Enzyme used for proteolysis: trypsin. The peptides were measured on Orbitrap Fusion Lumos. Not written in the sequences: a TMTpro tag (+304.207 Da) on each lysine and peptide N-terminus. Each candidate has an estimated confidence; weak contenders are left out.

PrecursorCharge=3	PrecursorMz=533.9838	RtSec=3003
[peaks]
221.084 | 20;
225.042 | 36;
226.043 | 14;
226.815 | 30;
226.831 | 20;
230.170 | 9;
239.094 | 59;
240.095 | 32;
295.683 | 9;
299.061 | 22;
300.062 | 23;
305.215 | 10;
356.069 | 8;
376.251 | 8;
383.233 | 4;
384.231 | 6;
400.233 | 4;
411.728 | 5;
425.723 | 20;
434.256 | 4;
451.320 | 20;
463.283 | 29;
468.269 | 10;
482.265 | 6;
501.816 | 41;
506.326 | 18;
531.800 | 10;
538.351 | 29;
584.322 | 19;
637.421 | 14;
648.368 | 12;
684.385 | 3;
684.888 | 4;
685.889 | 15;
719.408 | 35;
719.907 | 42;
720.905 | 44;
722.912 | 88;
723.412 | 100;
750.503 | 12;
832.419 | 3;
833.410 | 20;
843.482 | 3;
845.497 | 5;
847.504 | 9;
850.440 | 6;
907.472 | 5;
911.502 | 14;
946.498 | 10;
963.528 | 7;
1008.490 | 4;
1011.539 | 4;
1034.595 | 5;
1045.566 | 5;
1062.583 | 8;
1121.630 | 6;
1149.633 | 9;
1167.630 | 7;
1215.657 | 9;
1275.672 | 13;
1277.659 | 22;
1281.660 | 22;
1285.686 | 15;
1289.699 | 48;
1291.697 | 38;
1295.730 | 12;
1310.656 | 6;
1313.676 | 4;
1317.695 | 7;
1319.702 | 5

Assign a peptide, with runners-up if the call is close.
ERMEIVSK
Certainty: very high

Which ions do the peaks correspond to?
y1 = 451.320, y2 = 538.351, y3 = 637.421, y4 = 750.503, b1 = 434.256, b2(2+) = 295.683, b4 = 850.440, b4(2+) = 425.723, b5 = 963.528, b5(2+) = 482.265, b6 = 1062.583, b6(2+) = 531.800, b7 = 1149.633, b4-17 = 833.410, b5-17 = 946.498, b6-17 = 1045.566, a6 = 1034.595, a7 = 1121.630, tag ion = 305.215

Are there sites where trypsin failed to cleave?
Cleavage did not occur after R2; the total is 1.